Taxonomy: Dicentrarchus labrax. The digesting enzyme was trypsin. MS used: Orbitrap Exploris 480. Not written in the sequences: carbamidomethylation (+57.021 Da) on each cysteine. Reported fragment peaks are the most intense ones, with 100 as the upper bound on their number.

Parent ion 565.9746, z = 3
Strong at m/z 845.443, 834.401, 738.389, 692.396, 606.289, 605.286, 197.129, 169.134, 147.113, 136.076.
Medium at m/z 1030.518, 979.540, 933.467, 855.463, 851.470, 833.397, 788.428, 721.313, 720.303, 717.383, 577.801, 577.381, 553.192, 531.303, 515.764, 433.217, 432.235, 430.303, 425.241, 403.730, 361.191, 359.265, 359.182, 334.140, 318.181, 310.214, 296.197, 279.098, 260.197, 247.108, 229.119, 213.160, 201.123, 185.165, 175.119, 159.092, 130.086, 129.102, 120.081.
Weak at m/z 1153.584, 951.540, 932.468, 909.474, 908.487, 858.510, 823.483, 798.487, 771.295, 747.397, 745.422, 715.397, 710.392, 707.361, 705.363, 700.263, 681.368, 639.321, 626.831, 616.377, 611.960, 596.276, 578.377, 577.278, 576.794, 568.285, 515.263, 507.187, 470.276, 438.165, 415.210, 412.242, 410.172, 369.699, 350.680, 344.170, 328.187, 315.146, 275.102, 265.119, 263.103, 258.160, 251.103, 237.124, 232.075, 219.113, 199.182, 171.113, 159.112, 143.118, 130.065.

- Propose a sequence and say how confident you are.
  VVRDPNGIGAWVAWR - 99%

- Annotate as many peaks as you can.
  159.092 imm W | 175.119 y1+ | 344.170 y2-NH3+ | 350.680 y5-NH3++ | 369.699 b7++ | 415.210 y3-NH3+ | 432.235 y3+ | 470.276 b4+ | 531.303 y4+ | 681.368 b6+ | 710.392 a7+ | 717.383 y5+ | 738.389 b7+ | 788.428 y6+ | 823.483 a8+ | 845.443 y7+ | 851.470 b8+ | 908.487 b9+ | 951.540 a10+ | 979.540 b10+
Probably mixed in: VPVLDPM[Oxidation]WR (2+, m/z 564.80): 197.129 b2+ | 296.197 b3+ | 605.286 y4+ | 833.397 y6+ | 932.468 y7+